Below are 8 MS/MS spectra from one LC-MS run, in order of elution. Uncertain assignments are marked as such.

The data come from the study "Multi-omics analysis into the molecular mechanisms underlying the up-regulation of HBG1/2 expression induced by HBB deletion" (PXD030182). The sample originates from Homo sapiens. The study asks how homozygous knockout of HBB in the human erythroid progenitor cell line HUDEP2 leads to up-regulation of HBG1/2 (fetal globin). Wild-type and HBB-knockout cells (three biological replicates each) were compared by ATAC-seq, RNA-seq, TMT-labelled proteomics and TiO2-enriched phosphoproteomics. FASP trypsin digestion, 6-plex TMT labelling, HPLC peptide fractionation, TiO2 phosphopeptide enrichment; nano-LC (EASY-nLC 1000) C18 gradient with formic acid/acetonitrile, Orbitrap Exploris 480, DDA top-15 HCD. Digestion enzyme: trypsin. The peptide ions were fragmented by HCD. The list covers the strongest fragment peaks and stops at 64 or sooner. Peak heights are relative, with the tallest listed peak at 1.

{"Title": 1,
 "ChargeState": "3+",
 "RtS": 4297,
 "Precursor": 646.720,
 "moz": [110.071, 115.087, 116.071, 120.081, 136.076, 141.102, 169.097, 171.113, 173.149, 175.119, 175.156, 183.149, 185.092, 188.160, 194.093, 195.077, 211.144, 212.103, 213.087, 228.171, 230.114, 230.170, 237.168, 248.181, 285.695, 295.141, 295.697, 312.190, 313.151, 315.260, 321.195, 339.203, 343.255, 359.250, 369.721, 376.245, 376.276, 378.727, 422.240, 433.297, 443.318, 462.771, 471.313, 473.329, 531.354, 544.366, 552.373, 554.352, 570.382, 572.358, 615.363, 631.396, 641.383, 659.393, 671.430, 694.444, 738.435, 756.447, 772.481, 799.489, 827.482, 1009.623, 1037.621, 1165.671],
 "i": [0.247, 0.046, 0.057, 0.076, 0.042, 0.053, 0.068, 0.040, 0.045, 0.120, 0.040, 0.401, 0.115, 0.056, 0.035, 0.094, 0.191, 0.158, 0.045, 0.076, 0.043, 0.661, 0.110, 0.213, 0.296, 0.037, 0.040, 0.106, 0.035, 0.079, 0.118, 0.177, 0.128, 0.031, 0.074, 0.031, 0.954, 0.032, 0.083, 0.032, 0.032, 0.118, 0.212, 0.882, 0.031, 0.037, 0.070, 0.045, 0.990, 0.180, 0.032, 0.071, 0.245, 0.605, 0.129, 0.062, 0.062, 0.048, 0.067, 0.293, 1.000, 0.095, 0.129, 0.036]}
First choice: [+229.1629]-LQTSPAPIQTTPPK[+229.1629] isolated at M+1
Est. probability: 95%
Matched peaks: 141.102 (int. PA-CO) | 169.097 (int. PA) | 183.149 (int. PI-CO) | 185.092 (int. SP) | 211.144 (int. PI) | 212.103 (int. QT-H2O) | 230.114 (int. QT) | 230.170 (whole tag) | 237.168 (y2 2+) | 285.695 (y3 2+) | 315.260 (a1) | 339.203 (int. PIQ) | 343.255 (b1) | 359.250 (y1-NH3) | 376.276 (y1) | 443.318 (a2) | 471.313 (b2) | 473.329 (y2) | 544.366 (a3) | 552.373 (y3-H2O) | 554.352 (b3-H2O) | 570.382 (y3) | 572.358 (b3) | 631.396 (a4) | 641.383 (b4-H2O) | 659.393 (b4) | 671.430 (y4) | 738.435 (b5-H2O) | 756.447 (b5) | 772.481 (y5) | 799.489 (a6) | 827.482 (b6) | 1009.623 (a8) | 1037.621 (b8) | 1165.671 (b9)

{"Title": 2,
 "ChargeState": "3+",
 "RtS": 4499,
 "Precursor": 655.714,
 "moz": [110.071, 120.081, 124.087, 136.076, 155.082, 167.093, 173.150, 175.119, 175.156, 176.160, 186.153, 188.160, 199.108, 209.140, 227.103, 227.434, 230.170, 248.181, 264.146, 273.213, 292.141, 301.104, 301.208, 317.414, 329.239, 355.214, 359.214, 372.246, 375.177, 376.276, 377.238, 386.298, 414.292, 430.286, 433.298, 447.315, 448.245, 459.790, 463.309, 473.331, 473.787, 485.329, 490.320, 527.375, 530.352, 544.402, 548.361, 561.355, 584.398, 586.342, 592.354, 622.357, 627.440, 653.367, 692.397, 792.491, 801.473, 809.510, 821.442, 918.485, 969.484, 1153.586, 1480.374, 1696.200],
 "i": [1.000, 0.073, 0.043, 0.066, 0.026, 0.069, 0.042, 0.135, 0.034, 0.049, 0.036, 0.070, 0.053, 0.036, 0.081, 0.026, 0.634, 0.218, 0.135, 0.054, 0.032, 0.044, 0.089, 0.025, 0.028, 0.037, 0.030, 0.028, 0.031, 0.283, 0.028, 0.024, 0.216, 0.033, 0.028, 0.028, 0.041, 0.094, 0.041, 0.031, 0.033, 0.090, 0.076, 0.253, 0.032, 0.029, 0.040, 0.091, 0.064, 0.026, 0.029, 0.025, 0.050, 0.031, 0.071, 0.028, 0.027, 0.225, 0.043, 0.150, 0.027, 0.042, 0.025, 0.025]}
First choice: [+229.1629]-ALIQPGHVPEMANK[+229.1629] isolated at M+2
Est. probability: 99%
Matched peaks: 110.071 (H immonium) | 155.082 (int. PG) | 199.108 (int. PE-CO) | 227.103 (int. PE) | 230.170 (whole tag) | 273.213 (a1) | 292.141 (int. PGH) | 301.208 (b1) | 376.276 (y1) | 386.298 (a2) | 414.292 (b2) | 473.787 (b7 2+) | 490.320 (y2) | 527.375 (b3) | 561.355 (y3) | 692.397 (y4) | 809.510 (b6) | 821.442 (y5) | 918.485 (y6)

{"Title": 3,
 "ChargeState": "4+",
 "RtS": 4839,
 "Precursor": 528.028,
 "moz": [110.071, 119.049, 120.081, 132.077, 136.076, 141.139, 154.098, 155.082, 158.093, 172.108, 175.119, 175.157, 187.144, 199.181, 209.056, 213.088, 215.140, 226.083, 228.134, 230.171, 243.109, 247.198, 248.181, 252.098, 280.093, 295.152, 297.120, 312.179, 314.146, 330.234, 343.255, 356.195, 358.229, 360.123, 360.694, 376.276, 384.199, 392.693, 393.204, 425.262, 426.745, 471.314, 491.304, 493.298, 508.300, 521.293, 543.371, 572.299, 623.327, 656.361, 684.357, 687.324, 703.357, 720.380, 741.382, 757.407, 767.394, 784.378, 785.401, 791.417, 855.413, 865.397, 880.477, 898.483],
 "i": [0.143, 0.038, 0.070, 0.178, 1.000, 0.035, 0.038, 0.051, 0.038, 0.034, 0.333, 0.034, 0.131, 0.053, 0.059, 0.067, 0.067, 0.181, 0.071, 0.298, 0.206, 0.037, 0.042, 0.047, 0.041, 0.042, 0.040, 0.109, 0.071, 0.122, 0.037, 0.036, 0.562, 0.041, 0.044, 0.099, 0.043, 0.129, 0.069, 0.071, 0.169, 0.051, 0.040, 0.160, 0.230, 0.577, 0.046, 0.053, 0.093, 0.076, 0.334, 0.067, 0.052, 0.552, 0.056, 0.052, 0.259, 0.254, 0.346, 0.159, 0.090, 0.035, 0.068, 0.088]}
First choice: [+229.1629]-QYYTLLNQAPDM[+15.9949]LHR isolated at M+1
Est. probability: 99%
Matched peaks: 110.071 (H immonium) | 136.076 (Y immonium) | 158.093 (y1-NH3) | 175.119 (y1) | 187.144 (int. TL-CO) | 213.088 (int. PD) | 215.140 (int. TL) | 228.134 (int. LN) | 230.171 (whole tag) | 243.109 (int. NQ) | 295.152 (y2-NH3) | 312.179 (y2) | 314.146 (int. NQA) | 330.234 (a1) | 356.195 (int. LNQ) | 358.229 (b1) | 360.123 (int. PDM[+15.9949]) | 360.694 (y6-CH4SO 2+) | 392.693 (y6 2+) | 425.262 (y3) | 493.298 (a2) | 508.300 (y4-CH4SO) | 521.293 (b2) | 572.299 (y4) | 623.327 (y5-CH4SO) | 656.361 (a3) | 684.357 (b3) | 687.324 (y5) | 720.380 (y6-CH4SO) | 757.407 (a4) | 767.394 (b4-H2O) | 784.378 (y6) | 785.401 (b4) | 791.417 (y7-CH4SO) | 855.413 (y7) | 880.477 (b5-H2O) | 898.483 (b5)

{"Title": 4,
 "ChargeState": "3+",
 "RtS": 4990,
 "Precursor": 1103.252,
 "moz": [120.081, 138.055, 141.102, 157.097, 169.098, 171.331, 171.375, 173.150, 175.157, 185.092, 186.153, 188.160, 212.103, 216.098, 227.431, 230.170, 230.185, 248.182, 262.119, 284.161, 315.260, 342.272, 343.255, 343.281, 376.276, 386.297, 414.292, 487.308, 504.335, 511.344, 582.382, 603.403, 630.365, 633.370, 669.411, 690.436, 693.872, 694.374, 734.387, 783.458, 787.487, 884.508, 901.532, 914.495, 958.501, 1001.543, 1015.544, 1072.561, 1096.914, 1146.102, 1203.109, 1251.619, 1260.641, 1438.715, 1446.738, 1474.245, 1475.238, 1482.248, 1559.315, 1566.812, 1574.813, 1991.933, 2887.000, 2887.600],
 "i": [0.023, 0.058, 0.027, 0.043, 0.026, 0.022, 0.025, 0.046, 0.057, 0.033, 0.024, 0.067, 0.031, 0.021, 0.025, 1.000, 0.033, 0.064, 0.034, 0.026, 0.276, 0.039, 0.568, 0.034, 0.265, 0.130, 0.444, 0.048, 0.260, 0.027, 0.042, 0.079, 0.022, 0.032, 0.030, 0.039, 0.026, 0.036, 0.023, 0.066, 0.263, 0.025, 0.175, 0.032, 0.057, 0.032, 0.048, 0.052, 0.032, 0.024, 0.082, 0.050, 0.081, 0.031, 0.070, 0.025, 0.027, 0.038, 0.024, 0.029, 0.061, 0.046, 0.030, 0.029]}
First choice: [+229.1629]-LAPASNMTSQ[+0.9840]RPVSSTGINFDNPSVQK[+229.1629] isolated at M+2
Est. probability: 80%
Next best: [+229.1629]-LAPASNMTSQRPVSSTGIN[+0.9840]FDNPSVQK[+229.1629] isolated at M+2 (confidence 10%)
Matched peaks, taking the likeliest candidate: 120.081 (F immonium) | 141.102 (int. AP-CO) | 157.097 (int. PS-CO) | 169.098 (int. AP) | 185.092 (int. PS) | 212.103 (int. NP) | 230.170 (whole tag) | 262.119 (int. NF) | 284.161 (int. PVS) | 315.260 (a1) | 343.255 (b1) | 376.276 (y1) | 386.297 (a2) | 414.292 (b2) | 487.308 (y2-NH3) | 504.335 (y2) | 511.344 (b3) | 582.382 (b4) | 603.403 (y3) | 669.411 (b5) | 690.436 (y4) | 783.458 (b6) | 787.487 (y5) | 884.508 (y6-NH3) | 901.532 (y6) | 914.495 (b7) | 958.501 (b17 2+) | 1015.544 (b8) | 1146.102 (y19 2+) | 1203.109 (b21 2+) | 1251.619 (b22-NH3 2+) | 1260.641 (y9-NH3) | 1482.248 (y26 2+) | 1566.812 (b13-NH3)

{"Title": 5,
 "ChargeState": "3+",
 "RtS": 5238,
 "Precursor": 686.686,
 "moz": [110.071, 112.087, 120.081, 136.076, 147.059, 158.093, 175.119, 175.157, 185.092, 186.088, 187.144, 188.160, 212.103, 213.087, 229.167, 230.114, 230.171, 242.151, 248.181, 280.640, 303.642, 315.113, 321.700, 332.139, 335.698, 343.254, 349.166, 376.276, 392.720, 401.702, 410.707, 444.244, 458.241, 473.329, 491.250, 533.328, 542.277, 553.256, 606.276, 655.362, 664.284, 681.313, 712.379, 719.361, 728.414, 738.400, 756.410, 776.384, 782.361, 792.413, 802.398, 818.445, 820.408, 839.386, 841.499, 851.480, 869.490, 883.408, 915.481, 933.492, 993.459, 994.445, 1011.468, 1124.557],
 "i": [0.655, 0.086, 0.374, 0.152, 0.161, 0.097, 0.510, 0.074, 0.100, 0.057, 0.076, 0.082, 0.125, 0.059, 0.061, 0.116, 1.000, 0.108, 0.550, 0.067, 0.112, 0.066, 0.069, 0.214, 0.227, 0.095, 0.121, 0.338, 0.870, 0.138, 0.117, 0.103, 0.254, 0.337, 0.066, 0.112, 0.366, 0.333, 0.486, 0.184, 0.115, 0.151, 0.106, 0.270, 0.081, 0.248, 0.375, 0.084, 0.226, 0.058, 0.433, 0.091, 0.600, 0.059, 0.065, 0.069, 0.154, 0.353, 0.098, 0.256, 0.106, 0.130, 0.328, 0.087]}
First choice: [+229.1629]-M[+15.9949]NDLTIIQTTQGFC[+71.0371]R isolated at M+1
Est. probability: 90%
Matched peaks: 112.087 (R-NH3 immonium) | 120.081 (F immonium) | 158.093 (y1-NH3) | 175.119 (y1) | 230.171 (whole tag) | 332.139 (y2-NH3) | 349.166 (y2) | 444.244 (int. IQTT) | 491.250 (b2) | 542.277 (b3-CH4SO) | 553.256 (y4) | 606.276 (b3) | 655.362 (b4-CH4SO) | 664.284 (y5-NH3) | 681.313 (y5) | 719.361 (b4) | 756.410 (b5-CH4SO) | 782.361 (y6) | 792.413 (a5) | 802.398 (b5-H2O) | 820.408 (b5) | 869.490 (b6-CH4SO) | 883.408 (y7) | 915.481 (b6-H2O) | 933.492 (b6) | 993.459 (y8-H2O) | 994.445 (y8-NH3) | 1011.468 (y8) | 1124.557 (y9)

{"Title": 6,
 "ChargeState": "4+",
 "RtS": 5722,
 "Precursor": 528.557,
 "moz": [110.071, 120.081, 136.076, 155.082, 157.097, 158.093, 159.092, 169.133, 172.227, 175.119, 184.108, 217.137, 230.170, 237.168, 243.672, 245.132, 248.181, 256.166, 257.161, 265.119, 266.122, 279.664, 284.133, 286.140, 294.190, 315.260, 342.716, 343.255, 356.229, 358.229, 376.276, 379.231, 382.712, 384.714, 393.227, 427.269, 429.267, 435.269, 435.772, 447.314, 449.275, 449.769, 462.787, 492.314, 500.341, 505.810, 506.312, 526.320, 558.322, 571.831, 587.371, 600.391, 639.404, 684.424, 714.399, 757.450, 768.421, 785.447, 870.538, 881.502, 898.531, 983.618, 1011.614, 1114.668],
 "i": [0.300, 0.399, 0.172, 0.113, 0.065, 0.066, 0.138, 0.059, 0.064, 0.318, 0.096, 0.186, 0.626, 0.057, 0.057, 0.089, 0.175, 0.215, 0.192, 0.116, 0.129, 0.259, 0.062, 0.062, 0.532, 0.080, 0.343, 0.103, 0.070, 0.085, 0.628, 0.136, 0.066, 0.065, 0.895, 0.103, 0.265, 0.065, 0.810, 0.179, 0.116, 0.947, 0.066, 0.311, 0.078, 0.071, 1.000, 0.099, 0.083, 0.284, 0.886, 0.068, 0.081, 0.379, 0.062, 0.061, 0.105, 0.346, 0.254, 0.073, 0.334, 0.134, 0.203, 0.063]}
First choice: [+229.1629]-RGDINLLMLGDPGT[-18.0106]AK[+229.1629]
Est. probability: 85%
Matched peaks: 155.082 (int. PG) | 217.137 (int. LM-CO) | 230.170 (whole tag) | 245.132 (int. LM) | 279.664 (b3 2+) | 286.140 (int. GDI) | 294.190 (y4 2+) | 342.716 (y5 2+) | 376.276 (y1) | 384.714 (b5-NH3 2+) | 393.227 (b5 2+) | 447.314 (y2) | 449.769 (b6 2+) | 506.312 (b7 2+) | 558.322 (b3) | 571.831 (b8 2+) | 587.371 (y4) | 684.424 (y5) | 714.399 (b11 2+) | 757.450 (a5) | 768.421 (b5-NH3) | 785.447 (b5) | 870.538 (a6) | 881.502 (b6-NH3) | 898.531 (b6) | 983.618 (a7) | 1011.614 (b7)

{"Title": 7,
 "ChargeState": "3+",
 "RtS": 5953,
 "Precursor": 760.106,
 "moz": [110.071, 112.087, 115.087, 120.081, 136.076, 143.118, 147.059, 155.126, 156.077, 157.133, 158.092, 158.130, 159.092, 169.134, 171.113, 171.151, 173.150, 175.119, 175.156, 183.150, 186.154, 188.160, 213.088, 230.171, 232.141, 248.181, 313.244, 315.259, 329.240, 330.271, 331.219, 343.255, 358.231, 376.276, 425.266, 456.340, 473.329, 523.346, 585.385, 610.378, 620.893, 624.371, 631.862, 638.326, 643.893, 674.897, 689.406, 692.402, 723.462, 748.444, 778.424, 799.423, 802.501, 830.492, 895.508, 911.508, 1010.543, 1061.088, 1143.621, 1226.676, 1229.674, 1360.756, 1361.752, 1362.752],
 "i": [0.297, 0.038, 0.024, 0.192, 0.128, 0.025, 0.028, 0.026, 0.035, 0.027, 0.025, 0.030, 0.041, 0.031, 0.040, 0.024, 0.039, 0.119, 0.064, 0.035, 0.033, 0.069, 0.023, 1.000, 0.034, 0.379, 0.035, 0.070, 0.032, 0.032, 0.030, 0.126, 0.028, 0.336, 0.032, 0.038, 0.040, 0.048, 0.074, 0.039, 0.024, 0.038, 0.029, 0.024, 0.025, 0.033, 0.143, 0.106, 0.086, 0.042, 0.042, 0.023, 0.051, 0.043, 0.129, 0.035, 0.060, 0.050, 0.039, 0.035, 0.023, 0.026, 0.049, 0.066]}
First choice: [+229.1629]-LIEYYK[+229.1629]N[+0.9840]GDLSFK[+229.1629]
Est. probability: 99%
Matched peaks: 120.081 (F immonium) | 136.076 (Y immonium) | 230.171 (whole tag) | 315.259 (a1) | 343.255 (b1) | 376.276 (y1) | 456.340 (b2) | 523.346 (y2) | 585.385 (b3) | 610.378 (y3) | 692.402 (b7 2+) | 723.462 (y4) | 748.444 (b4) | 778.424 (b9 2+) | 799.423 (int. YYK[+229.1629]N[+0.9840]) | 895.508 (y6) | 911.508 (b5) | 1010.543 (y7)

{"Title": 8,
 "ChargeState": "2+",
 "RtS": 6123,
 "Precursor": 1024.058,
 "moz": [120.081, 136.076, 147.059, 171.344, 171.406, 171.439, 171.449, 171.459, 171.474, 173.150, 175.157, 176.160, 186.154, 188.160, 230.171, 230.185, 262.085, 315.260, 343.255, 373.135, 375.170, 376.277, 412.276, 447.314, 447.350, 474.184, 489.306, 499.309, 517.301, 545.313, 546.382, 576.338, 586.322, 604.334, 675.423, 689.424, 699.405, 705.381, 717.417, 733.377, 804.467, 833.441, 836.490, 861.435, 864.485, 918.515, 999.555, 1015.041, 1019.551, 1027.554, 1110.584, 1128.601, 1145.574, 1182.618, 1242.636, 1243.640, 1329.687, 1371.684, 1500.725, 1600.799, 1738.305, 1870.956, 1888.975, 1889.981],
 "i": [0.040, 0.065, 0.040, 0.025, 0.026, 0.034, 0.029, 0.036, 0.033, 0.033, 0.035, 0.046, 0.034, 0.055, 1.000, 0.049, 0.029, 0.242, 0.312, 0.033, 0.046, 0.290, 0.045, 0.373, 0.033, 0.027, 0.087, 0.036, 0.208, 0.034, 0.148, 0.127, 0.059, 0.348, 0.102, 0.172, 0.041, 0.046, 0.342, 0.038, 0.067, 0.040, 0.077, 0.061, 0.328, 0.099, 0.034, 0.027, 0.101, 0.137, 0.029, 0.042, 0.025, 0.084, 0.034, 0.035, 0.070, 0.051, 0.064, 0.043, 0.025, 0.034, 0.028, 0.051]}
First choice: [+229.1629]-LC[+71.0371]SLFYTNEEVAK[+229.1629] isolated at M+1
Est. probability: 90%
Matched peaks: 120.081 (F immonium) | 136.076 (Y immonium) | 230.171 (whole tag) | 262.085 (int. C[+71.0371]S) | 315.260 (a1) | 343.255 (b1) | 373.135 (int. NEE) | 375.170 (int. C[+71.0371]SL) | 376.277 (y1) | 447.314 (y2) | 474.184 (int. TNEE) | 489.306 (a2) | 517.301 (b2) | 546.382 (y3) | 576.338 (a3) | 586.322 (b3-H2O) | 604.334 (b3) | 675.423 (y4) | 689.424 (a4) | 699.405 (b4-H2O) | 717.417 (b4) | 804.467 (y5) | 836.490 (a5) | 864.485 (b5) | 918.515 (y6) | 999.555 (a6) | 1015.041 (parent-NH3 2+) | 1019.551 (y7) | 1027.554 (b6) | 1110.584 (b7-H2O) | 1128.601 (b7) | 1182.618 (y8) | 1242.636 (b8) | 1243.640 (b8 isotope) | 1329.687 (y9) | 1371.684 (b9) | 1500.725 (b10)